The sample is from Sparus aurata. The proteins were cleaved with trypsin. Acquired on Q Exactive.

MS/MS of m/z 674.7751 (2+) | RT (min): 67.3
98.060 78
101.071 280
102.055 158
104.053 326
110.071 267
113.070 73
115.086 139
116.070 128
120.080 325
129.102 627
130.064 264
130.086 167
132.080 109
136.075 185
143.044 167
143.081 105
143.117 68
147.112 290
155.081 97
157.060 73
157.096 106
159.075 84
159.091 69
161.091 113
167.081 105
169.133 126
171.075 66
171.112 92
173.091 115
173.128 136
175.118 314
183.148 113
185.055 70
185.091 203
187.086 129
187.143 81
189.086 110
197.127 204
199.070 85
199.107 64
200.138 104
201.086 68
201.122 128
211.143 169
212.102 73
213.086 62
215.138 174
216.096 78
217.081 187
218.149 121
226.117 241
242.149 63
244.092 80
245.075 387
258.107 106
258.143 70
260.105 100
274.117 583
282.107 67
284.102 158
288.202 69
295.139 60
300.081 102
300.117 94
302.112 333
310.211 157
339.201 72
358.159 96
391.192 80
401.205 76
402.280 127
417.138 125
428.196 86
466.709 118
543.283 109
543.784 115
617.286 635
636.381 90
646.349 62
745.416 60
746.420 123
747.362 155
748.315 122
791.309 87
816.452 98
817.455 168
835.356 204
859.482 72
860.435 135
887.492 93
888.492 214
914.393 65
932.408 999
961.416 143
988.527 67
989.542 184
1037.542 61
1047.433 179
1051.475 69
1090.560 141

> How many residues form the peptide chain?
11 residues long.

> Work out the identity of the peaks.
175.118 y1 | 391.192 y3 | 617.286 y5 | 835.356 y7 | 932.408 y8 | 466.709 y8++ | 1047.433 y9 | 302.112 b2 | 417.138 b3 | 914.393 y8-H2O | 284.102 b2-H2O | 274.117 a2 | 282.107 internal DPS-H2O | 300.117 internal DPS | 102.055 Imm-E | 104.053 Imm-M | 159.091 Imm-W

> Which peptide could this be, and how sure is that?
{"DWDPSMPESER": 0.99}